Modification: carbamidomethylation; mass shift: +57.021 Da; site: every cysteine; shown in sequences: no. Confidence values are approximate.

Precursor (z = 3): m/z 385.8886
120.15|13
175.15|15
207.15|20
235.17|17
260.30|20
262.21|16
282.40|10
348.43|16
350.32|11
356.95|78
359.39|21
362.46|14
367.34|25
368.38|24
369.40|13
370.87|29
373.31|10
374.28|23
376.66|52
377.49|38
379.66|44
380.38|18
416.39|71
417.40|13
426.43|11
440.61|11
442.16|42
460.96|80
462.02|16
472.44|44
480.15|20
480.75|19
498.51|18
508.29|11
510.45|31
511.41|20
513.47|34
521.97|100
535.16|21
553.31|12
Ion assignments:
260.30 y2
359.39 y3
416.39 y4
282.40 y5++
472.44 y8++
521.97 y9++
350.32 b3
370.87 b6++
120.15 imm F
417.40 y4 M+1
First choice: IVHENFGVLK, probability 99%
Modifications: none; Molecular formula: C54H86N14O14; Calculated monoisotopic mass: 1154.6448 Da; Error: -0.7 ppm; Intensity explained: 30%; Measured neutral mass: 1154.644 Da; Stretches of unproven order: E4-N5, L9-K10

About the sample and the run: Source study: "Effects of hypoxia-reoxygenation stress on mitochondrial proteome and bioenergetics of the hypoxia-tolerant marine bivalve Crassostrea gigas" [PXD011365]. The origin of the sample is Magallana gigas. Sample details: material: gill mitochondria; extract: phosphoprotein-enriched mitochondrial proteins. Digestion of the proteins employed trypsin. MS2 resolution: low (0.5 m/z tolerance).